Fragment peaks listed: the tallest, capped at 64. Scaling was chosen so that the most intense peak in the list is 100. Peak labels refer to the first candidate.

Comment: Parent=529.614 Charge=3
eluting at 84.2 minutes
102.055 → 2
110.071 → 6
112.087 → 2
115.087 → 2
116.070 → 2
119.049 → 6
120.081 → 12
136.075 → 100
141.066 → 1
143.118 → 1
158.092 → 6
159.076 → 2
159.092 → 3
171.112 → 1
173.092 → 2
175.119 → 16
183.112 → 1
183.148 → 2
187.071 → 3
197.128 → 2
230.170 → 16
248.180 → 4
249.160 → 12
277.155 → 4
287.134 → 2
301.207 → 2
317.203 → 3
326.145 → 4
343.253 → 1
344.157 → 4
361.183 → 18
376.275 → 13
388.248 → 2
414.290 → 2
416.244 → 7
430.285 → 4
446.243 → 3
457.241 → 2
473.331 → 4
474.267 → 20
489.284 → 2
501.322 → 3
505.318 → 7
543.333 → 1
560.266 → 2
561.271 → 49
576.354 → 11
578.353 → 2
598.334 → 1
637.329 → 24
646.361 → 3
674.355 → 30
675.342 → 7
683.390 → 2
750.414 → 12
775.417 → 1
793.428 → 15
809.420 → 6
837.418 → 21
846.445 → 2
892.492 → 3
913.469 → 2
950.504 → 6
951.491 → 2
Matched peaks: 175.119 is y1, 361.183 is y3, 474.267 is y4, 637.329 is y5, 750.414 is y6, 913.469 is y7, 457.241 is y7++, 317.203 is b1, 446.243 is b2, 561.271 is b3, 674.355 is b4, 837.418 is b5, 950.504 is b6, 158.092 is y1-NH3, 287.134 is y2-NH3, 344.157 is y3-NH3, 646.361 is a4, 809.420 is a5, 143.118 is internal LG-CO, 159.076 is internal GE-CO, 171.112 is internal LG, 187.071 is internal GE, 249.160 is internal LY-CO, 277.155 is internal LY, 102.055 is imm E, 112.087 is imm R-NH3, 136.075 is imm Y, 230.170 is intact tag
Suggested sequence: [TMT6plex]-SEDLYLYLGER
Probability: 99%
Bonds covered: 9 of 10
Protein match: ferroxidase (CP, A0AAA9T0U0)

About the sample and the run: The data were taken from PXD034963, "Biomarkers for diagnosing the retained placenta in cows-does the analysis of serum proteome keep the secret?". The sample material stems from Bos taurus. Sample details: material: serum; time: 12-24 h after calving; mixed groups: retained placenta and physiologic puerperium samples plus pooled internal standard. The peptides result from digestion with trypsin. Note that the instrument was Q Exactive.